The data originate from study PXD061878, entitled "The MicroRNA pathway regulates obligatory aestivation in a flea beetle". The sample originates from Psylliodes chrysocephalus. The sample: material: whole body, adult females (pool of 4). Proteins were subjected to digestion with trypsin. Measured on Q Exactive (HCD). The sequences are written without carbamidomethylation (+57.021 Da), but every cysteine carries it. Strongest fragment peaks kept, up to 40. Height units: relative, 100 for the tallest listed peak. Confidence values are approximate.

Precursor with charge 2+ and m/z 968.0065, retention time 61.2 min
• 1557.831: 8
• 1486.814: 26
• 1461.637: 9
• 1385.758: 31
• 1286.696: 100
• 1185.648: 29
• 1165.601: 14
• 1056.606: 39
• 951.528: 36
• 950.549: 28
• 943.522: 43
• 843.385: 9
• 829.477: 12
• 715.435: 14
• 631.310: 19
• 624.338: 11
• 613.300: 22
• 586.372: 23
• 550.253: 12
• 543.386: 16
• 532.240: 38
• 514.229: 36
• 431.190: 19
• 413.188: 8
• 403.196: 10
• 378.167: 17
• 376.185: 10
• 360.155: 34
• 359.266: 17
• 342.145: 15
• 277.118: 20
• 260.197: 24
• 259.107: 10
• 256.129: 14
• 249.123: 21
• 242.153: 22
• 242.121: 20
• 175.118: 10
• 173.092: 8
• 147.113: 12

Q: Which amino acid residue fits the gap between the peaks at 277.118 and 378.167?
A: Here the gap is 101.049, a match for threonine (T) with its residue mass of 101.048.

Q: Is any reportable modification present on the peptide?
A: The answer is no.

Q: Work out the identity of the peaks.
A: y1 +K = 147.11, y2 +L = 260.20, y3 +V = 359.27, y5 +AL = 543.39, y7 +GD = 715.44, y8 +N = 829.48, y9 +N = 943.52, y10 +I = 1056.61, y11 +E = 1185.65, y12 +T = 1286.70, y13 +V = 1385.76, y14 +T = 1486.81, b2 +EF = 277.12, b3 +T = 378.17, b5 +AT = 550.25, b2-18 = 259.11, b3-18 = 360.16, b4-18 = 431.19, b5-18 = 532.24, b6-18 = 631.31, a2 = 249.12, int. TA = 173.09

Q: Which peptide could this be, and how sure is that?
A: EFTATVTEINNGDALVLK
Posterior probability: 99%

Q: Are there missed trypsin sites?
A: No.

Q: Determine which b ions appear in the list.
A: b2, b3 and b5.

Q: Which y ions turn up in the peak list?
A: y1, y2, y3, y5, y7, y8, y9, y10, y11, y12, y13 and y14.

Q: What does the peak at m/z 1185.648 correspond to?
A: The signal at m/z 1185.648 is annotated y11: the last 11 residues (EINNGDALVLK), charge 1+.